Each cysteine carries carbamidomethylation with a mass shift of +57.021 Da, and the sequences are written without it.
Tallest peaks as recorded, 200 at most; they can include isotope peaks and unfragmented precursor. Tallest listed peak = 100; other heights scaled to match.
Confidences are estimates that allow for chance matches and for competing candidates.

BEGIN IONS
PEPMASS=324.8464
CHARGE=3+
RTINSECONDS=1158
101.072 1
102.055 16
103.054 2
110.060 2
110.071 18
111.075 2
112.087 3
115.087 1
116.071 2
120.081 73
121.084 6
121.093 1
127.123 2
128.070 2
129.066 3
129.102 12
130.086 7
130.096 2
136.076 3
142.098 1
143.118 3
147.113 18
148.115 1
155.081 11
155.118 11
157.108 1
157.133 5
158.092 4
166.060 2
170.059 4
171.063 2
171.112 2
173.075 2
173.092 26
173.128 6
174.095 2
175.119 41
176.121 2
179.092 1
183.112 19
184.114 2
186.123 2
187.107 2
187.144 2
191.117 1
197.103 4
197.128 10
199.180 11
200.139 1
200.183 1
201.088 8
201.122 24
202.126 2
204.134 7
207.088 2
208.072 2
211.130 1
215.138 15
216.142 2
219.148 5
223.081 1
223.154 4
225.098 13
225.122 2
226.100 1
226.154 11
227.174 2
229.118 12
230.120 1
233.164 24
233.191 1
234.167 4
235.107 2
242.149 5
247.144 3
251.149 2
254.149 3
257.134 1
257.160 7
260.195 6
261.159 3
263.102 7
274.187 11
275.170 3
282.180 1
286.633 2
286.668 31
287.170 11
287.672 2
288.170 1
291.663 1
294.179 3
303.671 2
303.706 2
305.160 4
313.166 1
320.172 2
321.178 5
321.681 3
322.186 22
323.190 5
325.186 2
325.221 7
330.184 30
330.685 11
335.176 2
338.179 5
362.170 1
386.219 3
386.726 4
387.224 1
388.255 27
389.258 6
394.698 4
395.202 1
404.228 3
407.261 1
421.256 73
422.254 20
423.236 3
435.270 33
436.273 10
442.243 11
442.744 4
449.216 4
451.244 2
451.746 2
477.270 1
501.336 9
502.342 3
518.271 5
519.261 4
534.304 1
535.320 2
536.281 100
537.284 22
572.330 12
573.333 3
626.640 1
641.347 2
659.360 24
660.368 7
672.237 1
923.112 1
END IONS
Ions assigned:
| m/z | ion |
|---|---|
| 175.119 | y1+ +R |
| 322.186 | y2+ +F |
| 435.270 | y3+ +I |
| 572.330 | y4+ +H |
| 286.668 | y4++ |
| 659.360 | y5+ +S |
| 330.184 | y5++ |
| 386.726 | y6++ +I |
| 451.244 | y7++ +E |
| 201.088 | b2+ +AE |
| 157.108 | y1-H2O+ |
| 158.092 | y1-NH3+ |
| 305.160 | y2-NH3+ |
| 641.347 | y5-H2O+ |
| 321.178 | y5-H2O++ |
| 442.243 | y7-H2O++ |
| 173.092 | a2+ |
| 320.172 | int ISH-H2O |
| 338.179 | int ISH |
| 102.055 | imm(E) |
| 110.071 | imm(H) |
| 112.087 | imm(R-NH3) |
| 120.081 | imm(F) |
| 111.075 | imm(H) iso1 |
| 121.084 | imm(F) iso1 |
| 174.095 | a2+ iso1 |
| 176.121 | y1+ iso1 |
| 287.170 | y4++ iso1 |
| 287.672 | y4++ iso2 |
| 321.681 | y5-H2O++ iso1 |
| 323.190 | y2+ iso1 |
| 330.685 | y5++ iso1 |
| 387.224 | y6++ iso1 |
| 436.273 | y3+ iso1 |
| 442.744 | y7-H2O++ iso1 |
| 451.746 | y7++ iso1 |
| 573.333 | y4+ iso1 |
| 660.368 | y5+ iso1 |
Interpretation: AEISHIFR (99%)
PTMs: none; Molecular formula: C44H69N13O12; Mass error: -1.5 ppm; Intensity explained: 40%

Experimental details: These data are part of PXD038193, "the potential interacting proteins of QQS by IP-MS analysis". Species sampled: Arabidopsis thaliana. Recorded for this sample: material: anthers; time: flower stage 12-15; genotype: wild type; extract: anti-FLAG immunoprecipitation. Cleavage enzyme: trypsin. Acquisition details: instrument LTQ, fragmentation HCD.